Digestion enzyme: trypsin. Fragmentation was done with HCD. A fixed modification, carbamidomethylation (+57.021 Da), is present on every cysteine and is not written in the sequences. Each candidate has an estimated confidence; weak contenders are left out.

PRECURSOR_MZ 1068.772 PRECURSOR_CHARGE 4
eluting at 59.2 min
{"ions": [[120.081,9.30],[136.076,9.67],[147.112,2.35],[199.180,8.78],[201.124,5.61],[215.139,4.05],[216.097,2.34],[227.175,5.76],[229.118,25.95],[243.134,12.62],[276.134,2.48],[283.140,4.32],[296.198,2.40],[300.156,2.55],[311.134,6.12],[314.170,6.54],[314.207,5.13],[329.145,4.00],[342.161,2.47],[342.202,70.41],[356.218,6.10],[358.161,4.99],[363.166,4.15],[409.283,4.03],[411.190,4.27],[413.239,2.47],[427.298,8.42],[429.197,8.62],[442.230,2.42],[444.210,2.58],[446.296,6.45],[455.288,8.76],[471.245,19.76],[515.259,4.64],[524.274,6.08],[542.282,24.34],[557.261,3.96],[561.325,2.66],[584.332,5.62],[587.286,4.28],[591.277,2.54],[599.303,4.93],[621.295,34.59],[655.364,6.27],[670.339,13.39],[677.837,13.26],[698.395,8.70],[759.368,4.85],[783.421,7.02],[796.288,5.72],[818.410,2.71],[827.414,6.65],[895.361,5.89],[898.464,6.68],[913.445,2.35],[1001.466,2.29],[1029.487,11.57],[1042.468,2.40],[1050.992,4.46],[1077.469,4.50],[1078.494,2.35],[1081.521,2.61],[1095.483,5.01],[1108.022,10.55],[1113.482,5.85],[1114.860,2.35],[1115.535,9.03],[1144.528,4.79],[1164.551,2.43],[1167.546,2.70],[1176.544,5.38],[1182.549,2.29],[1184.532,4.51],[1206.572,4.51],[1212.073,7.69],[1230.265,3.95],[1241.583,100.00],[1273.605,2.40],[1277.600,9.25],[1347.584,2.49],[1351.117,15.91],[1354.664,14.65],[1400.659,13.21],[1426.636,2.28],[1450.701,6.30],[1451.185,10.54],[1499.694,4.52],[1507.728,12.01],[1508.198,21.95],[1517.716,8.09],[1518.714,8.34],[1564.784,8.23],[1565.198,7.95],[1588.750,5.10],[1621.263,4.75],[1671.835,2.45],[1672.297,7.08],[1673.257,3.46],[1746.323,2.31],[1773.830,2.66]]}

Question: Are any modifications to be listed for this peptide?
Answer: Modifications to report: none.

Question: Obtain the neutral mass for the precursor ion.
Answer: The m/z less the proton mass (1.00728), all multiplied by 4, is 4271.059 Da.

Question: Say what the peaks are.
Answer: 147.112 -> y1, 446.296 -> y4, 561.325 -> y5, 698.395 -> y6, 827.414 -> y7, 898.464 -> y8, 300.156 -> y8³⁺, 1029.487 -> y9, 515.259 -> y9²⁺, 1144.528 -> y10, 1241.583 -> y11, 621.295 -> y11²⁺, 1354.664 -> y12, 677.837 -> y12²⁺, 1517.716 -> y13, 759.368 -> y13²⁺, 1588.750 -> y14, 1773.830 -> y16, 1108.022 -> y20²⁺, 1176.544 -> y21²⁺, 1212.073 -> y22²⁺, 1277.600 -> y23²⁺, 1351.117 -> y24²⁺, 1400.659 -> y25²⁺, 1507.728 -> y27²⁺, 1621.263 -> y29²⁺, 1114.860 -> y30³⁺, 1206.572 -> y33³⁺, 1230.265 -> y34³⁺, 229.118 -> b2, 342.202 -> b3, 455.288 -> b4, 584.332 -> b5, 655.364 -> b6, 783.421 -> b8, 1564.784 -> b29²⁺, 215.139 -> y4-NH3²⁺, 1499.694 -> y13-H2O, 1050.992 -> y19-NH3²⁺, 1167.546 -> y21-H2O²⁺, 1450.701 -> b27-H2O²⁺, 1451.185 -> b27-NH3²⁺, 201.124 -> a2, 314.207 -> a3, 199.180 -> int LI-CO, 216.097 -> int TN, 227.175 -> int LI, 243.134 -> int IE, 276.134 -> int GAF, 314.170 -> int IEA, 329.145 -> int EAGA, 356.218 -> int LIE, 363.166 -> int FTN, 442.230 -> int NLDV, 444.210 -> int TNLD, 471.245 -> int DLIE, 120.081 -> imm. F, 136.076 -> imm. Y, 1518.714 -> y13 iso1

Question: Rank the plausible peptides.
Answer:
- IDLIEAGAFTNLDVVFMAHPSQENAAYLPDMAEHDVTVK (99%)

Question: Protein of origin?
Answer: Xaa-Arg dipeptidase (PM20D2, Q8IYS1), residues 171 to 209.

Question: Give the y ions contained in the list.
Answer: y1, y4, y5, y6, y7, y8, y9, y10, y11, y12, y13, y14, y16, y20, y21, y22, y23, y24, y25, y27, y29, y30, y33 and y34.